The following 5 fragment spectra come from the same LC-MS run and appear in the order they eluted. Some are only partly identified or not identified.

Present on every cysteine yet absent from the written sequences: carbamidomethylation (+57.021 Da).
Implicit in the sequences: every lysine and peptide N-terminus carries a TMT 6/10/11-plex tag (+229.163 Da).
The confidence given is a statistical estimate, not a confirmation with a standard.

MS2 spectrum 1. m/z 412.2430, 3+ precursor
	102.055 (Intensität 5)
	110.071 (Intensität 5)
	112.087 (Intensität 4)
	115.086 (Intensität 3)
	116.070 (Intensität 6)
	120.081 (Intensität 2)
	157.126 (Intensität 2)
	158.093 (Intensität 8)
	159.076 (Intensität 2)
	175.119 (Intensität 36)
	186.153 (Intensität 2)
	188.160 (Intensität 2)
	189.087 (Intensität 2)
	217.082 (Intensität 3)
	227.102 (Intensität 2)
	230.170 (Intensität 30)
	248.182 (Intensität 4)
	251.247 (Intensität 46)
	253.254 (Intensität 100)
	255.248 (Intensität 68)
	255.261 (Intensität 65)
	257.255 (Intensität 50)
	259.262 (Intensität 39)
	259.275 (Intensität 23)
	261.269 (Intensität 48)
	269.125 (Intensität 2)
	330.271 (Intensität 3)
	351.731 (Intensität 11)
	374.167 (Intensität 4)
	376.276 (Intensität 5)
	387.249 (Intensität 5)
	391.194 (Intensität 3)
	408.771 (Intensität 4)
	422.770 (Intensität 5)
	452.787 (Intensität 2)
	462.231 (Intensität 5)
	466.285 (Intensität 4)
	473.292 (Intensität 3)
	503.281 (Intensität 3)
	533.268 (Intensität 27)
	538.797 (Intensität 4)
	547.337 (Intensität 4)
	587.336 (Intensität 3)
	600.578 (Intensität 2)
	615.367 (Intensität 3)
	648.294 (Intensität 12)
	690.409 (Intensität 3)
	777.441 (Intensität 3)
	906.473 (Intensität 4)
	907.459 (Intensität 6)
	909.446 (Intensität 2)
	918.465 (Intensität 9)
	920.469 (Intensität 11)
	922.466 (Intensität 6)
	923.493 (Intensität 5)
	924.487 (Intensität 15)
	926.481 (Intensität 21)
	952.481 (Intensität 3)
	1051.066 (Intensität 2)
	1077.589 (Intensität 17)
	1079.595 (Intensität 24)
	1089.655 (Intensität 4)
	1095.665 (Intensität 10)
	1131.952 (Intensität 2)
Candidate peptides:
- KDAASER - very likely, 90%
Identified fragments:
	102.055 (Intensität 5) imm E
	110.071 (Intensität 5) none
	112.087 (Intensität 4) imm R-NH3
	115.086 (Intensität 3) none
	116.070 (Intensität 6) none
	120.081 (Intensität 2) none
	157.126 (Intensität 2) none
	158.093 (Intensität 8) y1-NH3
	159.076 (Intensität 2) none
	175.119 (Intensität 36) y1
	186.153 (Intensität 2) none
	188.160 (Intensität 2) none
	189.087 (Intensität 2) none
	217.082 (Intensität 3) none
	227.102 (Intensität 2) none
	230.170 (Intensität 30) tag ion
	248.182 (Intensität 4) none
	251.247 (Intensität 46) none
	253.254 (Intensität 100) none
	255.248 (Intensität 68) none
	255.261 (Intensität 65) none
	257.255 (Intensität 50) none
	259.262 (Intensität 39) none
	259.275 (Intensität 23) none
	261.269 (Intensität 48) none
	269.125 (Intensität 2) none
	330.271 (Intensität 3) none
	351.731 (Intensität 11) b2 2+
	374.167 (Intensität 4) y3-NH3
	376.276 (Intensität 5) none
	387.249 (Intensität 5) b3 2+
	391.194 (Intensität 3) y3
	408.771 (Intensität 4) none
	422.770 (Intensität 5) b4 2+
	452.787 (Intensität 2) none
	462.231 (Intensität 5) y4
	466.285 (Intensität 4) b5 2+
	473.292 (Intensität 3) none
	503.281 (Intensität 3) none
	533.268 (Intensität 27) y5
	538.797 (Intensität 4) none
	547.337 (Intensität 4) none
	587.336 (Intensität 3) none
	600.578 (Intensität 2) none
	615.367 (Intensität 3) none
	648.294 (Intensität 12) y6
	690.409 (Intensität 3) none
	777.441 (Intensität 3) none
	906.473 (Intensität 4) none
	907.459 (Intensität 6) none
	909.446 (Intensität 2) none
	918.465 (Intensität 9) none
	920.469 (Intensität 11) none
	922.466 (Intensität 6) none
	923.493 (Intensität 5) none
	924.487 (Intensität 15) none
	926.481 (Intensität 21) none
	952.481 (Intensität 3) none
	1051.066 (Intensität 2) none
	1077.589 (Intensität 17) none
	1079.595 (Intensität 24) none
	1089.655 (Intensität 4) none
	1095.665 (Intensität 10) none
	1131.952 (Intensität 2) none

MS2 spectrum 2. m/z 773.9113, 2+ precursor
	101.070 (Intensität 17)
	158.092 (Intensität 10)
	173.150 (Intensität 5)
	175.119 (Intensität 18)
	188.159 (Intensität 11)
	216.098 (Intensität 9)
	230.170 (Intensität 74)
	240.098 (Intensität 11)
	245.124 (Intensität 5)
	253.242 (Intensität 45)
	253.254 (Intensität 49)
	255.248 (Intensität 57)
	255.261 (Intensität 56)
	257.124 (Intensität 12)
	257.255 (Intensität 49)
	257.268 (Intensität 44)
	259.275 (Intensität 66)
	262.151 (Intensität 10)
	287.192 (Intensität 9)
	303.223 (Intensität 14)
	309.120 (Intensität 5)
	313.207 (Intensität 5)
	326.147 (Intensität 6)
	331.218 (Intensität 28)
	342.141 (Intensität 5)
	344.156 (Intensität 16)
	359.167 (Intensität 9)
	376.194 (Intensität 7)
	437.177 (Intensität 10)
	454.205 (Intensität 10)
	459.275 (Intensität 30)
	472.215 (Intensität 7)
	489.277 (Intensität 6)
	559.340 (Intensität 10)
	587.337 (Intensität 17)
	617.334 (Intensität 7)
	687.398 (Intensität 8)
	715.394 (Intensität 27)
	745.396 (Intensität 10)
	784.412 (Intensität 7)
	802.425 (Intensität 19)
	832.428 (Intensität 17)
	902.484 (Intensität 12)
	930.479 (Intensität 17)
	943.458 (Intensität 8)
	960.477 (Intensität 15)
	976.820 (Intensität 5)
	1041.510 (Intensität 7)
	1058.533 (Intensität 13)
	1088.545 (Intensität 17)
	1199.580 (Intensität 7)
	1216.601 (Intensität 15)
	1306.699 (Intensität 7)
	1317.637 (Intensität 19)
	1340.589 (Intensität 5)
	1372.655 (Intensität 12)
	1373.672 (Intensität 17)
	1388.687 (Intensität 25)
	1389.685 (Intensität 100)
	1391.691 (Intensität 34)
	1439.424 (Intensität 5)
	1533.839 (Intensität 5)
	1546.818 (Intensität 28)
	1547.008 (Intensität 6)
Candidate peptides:
- NGVSQSGVEERR - likely, 70%
Identified fragments:
	101.070 (Intensität 17) imm Q
	158.092 (Intensität 10) y1-NH3
	173.150 (Intensität 5) none
	175.119 (Intensität 18) y1
	188.159 (Intensität 11) none
	216.098 (Intensität 9) none
	230.170 (Intensität 74) tag ion
	240.098 (Intensität 11) none
	245.124 (Intensität 5) none
	253.242 (Intensität 45) none
	253.254 (Intensität 49) none
	255.248 (Intensität 57) none
	255.261 (Intensität 56) none
	257.124 (Intensität 12) none
	257.255 (Intensität 49) none
	257.268 (Intensität 44) none
	259.275 (Intensität 66) none
	262.151 (Intensität 10) none
	287.192 (Intensität 9) none
	303.223 (Intensität 14) none
	309.120 (Intensität 5) none
	313.207 (Intensität 5) y2-H2O
	326.147 (Intensität 6) none
	331.218 (Intensität 28) y2
	342.141 (Intensität 5) none
	344.156 (Intensität 16) none
	359.167 (Intensität 9) none
	376.194 (Intensität 7) none
	437.177 (Intensität 10) none
	454.205 (Intensität 10) none
	459.275 (Intensität 30) none
	472.215 (Intensität 7) none
	489.277 (Intensität 6) none
	559.340 (Intensität 10) a4
	587.337 (Intensität 17) b4
	617.334 (Intensität 7) none
	687.398 (Intensität 8) a5
	715.394 (Intensität 27) b5
	745.396 (Intensität 10) y6
	784.412 (Intensität 7) b6-H2O
	802.425 (Intensität 19) b6
	832.428 (Intensität 17) y7
	902.484 (Intensität 12) none
	930.479 (Intensität 17) none
	943.458 (Intensität 8) y8-NH3
	960.477 (Intensität 15) none
	976.820 (Intensität 5) none
	1041.510 (Intensität 7) none
	1058.533 (Intensität 13) none
	1088.545 (Intensität 17) none
	1199.580 (Intensität 7) b10-NH3
	1216.601 (Intensität 15) b10
	1306.699 (Intensität 7) none
	1317.637 (Intensität 19) none
	1340.589 (Intensität 5) none
	1372.655 (Intensität 12) none
	1373.672 (Intensität 17) none
	1388.687 (Intensität 25) none
	1389.685 (Intensität 100) none
	1391.691 (Intensität 34) none
	1439.424 (Intensität 5) none
	1533.839 (Intensität 5) none
	1546.818 (Intensität 28) p
	1547.008 (Intensität 6) none

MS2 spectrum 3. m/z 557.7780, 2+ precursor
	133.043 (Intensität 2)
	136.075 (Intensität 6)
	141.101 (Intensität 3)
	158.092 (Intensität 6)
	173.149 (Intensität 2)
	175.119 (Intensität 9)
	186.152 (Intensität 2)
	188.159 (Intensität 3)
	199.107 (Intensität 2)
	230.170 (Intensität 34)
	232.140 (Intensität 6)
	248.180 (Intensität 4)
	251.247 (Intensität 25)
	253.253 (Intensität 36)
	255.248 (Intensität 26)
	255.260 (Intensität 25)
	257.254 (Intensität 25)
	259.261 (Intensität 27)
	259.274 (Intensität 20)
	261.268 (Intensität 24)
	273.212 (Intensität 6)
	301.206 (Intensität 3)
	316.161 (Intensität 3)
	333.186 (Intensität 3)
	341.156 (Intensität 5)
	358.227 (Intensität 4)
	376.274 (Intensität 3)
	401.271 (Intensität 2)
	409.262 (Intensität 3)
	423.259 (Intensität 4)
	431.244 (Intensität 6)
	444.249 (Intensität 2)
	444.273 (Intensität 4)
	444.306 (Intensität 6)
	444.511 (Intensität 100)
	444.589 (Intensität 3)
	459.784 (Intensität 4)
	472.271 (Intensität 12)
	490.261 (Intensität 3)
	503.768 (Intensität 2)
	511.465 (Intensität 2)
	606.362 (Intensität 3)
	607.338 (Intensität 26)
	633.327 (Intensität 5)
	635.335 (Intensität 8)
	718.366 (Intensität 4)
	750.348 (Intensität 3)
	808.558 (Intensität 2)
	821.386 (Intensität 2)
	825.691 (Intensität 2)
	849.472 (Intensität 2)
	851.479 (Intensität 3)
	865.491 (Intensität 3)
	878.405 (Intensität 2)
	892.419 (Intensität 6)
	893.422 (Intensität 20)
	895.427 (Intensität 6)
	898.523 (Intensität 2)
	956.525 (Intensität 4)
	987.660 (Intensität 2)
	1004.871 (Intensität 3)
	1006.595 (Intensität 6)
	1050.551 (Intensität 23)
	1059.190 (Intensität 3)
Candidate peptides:
- AGNYM[+15.9949]TGR - very likely, 90%
Identified fragments:
	133.043 (Intensität 2) none
	136.075 (Intensität 6) imm Y
	141.101 (Intensität 3) none
	158.092 (Intensität 6) y1-NH3
	173.149 (Intensität 2) none
	175.119 (Intensität 9) y1
	186.152 (Intensität 2) none
	188.159 (Intensität 3) none
	199.107 (Intensität 2) none
	230.170 (Intensität 34) tag ion
	232.140 (Intensität 6) y2
	248.180 (Intensität 4) none
	251.247 (Intensität 25) none
	253.253 (Intensität 36) none
	255.248 (Intensität 26) none
	255.260 (Intensität 25) none
	257.254 (Intensität 25) none
	259.261 (Intensität 27) none
	259.274 (Intensität 20) none
	261.268 (Intensität 24) none
	273.212 (Intensität 6) a1
	301.206 (Intensität 3) b1
	316.161 (Intensität 3) y3-NH3
	333.186 (Intensität 3) y3
	341.156 (Intensität 5) none
	358.227 (Intensität 4) b2
	376.274 (Intensität 3) none
	401.271 (Intensität 2) none
	409.262 (Intensität 3) none
	423.259 (Intensität 4) none
	431.244 (Intensität 6) none
	444.249 (Intensität 2) none
	444.273 (Intensität 4) a3
	444.306 (Intensität 6) none
	444.511 (Intensität 100) none
	444.589 (Intensität 3) none
	459.784 (Intensität 4) none
	472.271 (Intensität 12) b3
	490.261 (Intensität 3) none
	503.768 (Intensität 2) none
	511.465 (Intensität 2) none
	606.362 (Intensität 3) none
	607.338 (Intensität 26) a4
	633.327 (Intensität 5) none
	635.335 (Intensität 8) b4
	718.366 (Intensität 4) b5-CH4SO
	750.348 (Intensität 3) y7-CH4SO
	808.558 (Intensität 2) none
	821.386 (Intensität 2) none
	825.691 (Intensität 2) none
	849.472 (Intensität 2) none
	851.479 (Intensität 3) none
	865.491 (Intensität 3) none
	878.405 (Intensität 2) none
	892.419 (Intensität 6) none
	893.422 (Intensität 20) none
	895.427 (Intensität 6) none
	898.523 (Intensität 2) none
	956.525 (Intensität 4) none
	987.660 (Intensität 2) none
	1004.871 (Intensität 3) none
	1006.595 (Intensität 6) none
	1050.551 (Intensität 23) none
	1059.190 (Intensität 3) none

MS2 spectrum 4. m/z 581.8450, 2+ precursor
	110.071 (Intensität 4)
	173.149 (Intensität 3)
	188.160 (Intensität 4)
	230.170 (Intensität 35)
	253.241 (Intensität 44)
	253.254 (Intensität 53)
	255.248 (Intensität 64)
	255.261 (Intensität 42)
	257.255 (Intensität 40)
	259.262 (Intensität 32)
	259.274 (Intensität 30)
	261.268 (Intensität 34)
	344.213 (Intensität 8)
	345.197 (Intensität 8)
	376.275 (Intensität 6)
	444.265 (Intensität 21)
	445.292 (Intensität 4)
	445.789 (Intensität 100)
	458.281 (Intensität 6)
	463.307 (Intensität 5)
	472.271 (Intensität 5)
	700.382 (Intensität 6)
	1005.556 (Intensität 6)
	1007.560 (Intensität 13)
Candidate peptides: not identified

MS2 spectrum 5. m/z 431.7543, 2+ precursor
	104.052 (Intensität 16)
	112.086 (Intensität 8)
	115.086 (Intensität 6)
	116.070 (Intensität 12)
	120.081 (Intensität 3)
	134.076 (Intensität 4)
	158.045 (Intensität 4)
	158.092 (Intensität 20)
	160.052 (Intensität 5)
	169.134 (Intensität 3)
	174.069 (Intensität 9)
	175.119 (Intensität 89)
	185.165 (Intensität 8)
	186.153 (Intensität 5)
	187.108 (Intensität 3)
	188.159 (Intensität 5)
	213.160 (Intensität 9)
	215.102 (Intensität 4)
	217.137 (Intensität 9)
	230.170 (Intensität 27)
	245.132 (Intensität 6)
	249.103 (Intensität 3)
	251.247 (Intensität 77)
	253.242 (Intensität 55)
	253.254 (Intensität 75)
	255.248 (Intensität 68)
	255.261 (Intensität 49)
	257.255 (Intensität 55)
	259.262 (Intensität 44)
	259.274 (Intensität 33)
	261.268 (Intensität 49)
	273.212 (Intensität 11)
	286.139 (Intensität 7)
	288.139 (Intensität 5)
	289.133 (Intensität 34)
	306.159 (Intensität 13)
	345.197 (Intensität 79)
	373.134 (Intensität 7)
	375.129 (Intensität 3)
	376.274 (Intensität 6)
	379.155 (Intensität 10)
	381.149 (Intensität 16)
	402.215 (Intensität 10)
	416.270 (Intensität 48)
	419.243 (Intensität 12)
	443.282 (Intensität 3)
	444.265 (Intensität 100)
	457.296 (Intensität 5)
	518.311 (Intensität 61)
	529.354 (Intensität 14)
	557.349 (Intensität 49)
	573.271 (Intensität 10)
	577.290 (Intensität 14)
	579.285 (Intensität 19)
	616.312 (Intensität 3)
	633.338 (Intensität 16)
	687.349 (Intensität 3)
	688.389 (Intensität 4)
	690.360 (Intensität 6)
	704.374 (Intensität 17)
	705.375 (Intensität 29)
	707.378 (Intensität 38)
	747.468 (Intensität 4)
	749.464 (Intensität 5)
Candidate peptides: none found

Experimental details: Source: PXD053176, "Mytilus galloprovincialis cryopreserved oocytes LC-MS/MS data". Taxon: Mytilus galloprovincialis. Sample details: material: oocytes; multiplexed conditions: seawater control, DMSO 1.5 M, ethylene glycol 1.5 M, each cryoprotectant with flash freezing or monitored slow freezing; fraction: 3. Protein cleavage by trypsin. Acquisition was done on LTQ Orbitrap Elite.